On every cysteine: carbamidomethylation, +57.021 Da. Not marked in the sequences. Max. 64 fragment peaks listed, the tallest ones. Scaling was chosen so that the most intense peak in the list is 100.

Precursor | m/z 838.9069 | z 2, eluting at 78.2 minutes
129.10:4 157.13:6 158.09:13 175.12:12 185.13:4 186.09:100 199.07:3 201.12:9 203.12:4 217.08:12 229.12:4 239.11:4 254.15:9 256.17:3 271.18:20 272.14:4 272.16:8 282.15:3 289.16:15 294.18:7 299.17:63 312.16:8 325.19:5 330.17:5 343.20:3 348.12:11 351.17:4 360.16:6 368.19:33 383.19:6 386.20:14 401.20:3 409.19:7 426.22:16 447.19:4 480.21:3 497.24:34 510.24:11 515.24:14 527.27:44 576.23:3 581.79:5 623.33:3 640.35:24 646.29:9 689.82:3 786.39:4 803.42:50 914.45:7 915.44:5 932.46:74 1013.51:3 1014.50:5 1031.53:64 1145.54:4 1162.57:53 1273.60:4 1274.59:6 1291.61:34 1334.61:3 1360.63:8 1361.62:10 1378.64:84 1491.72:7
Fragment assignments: internal AL-CO (157.13) | a2 (158.09) | y1 (175.12) | internal AL (185.13) | b2 (186.09) | internal SE-H2O (199.07) | internal LS (201.12) | internal SE (217.08) | internal VE (229.12) | internal TH (239.11) | internal ALS-H2O (254.15) | a3 (271.18) | y2-NH3 (272.14) | internal ALS (272.16) | y2 (289.16) | b3 (299.17) | internal LSE-H2O (312.16) | internal LSE (330.17) | internal SEM (348.12) | internal EMV (360.16) | b4-H2O (368.19) | b4 (386.20) | internal ALSE (401.20) | y3-NH3 (409.19) | y3 (426.22) | internal SEMV (447.19) | b5-H2O (497.24) | y4-NH3 (510.24) | b5 (515.24) | y4 (527.27) | y9^2 (581.79) | y5-NH3 (623.33) | y5 (640.35) | b6 (646.29) | y11^2 (689.82) | y6-NH3 (786.39) | y6 (803.42) | y7-H2O (914.45) | y7-NH3 (915.44) | y7 (932.46) | y8-H2O (1013.51) | y8-NH3 (1014.50) | y8 (1031.53) | y9-NH3 (1145.54) | y9 (1162.57) | y10-H2O (1273.60) | y10-H2O+i (1274.59) | y10 (1291.61) | y11-H2O (1360.63) | y11-NH3 (1361.62) | y11 (1378.64) | y12 (1491.72)
Candidates:
1. [Carbamyl]-AALSEMVEYITHNR (99%)
Modified residues: carbamylation on the N-terminus
Molecular formula: C71H113N21O24S
Theoretical neutral mass: 1675.7988 Da
Explained intensity: 95%
Backbone bonds with an ion: 12 of 13
Protein match: Serine/threonine-protein phosphatase 2A 56 kDa regulatory subunit gamma isoform (PPP2R5C, Q13362)
Protein positions: 71-84
Organism: Homo sapiens
Precursor neutral mass: 1675.799 Da

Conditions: The origin of the sample is Homo sapiens. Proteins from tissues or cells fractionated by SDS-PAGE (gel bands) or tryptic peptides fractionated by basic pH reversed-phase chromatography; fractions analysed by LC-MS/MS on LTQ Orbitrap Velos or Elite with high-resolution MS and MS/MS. Sample conditions: clinical group: histologically normal; time: adult; material: CD4+ T cells; extract: basic reversed-phase peptide fractionation; method: basic reversed-phase fractionation, LTQ Orbitrap Elite; fraction: 15. Digestion of the proteins employed trypsin. Fragmentation was done with HCD.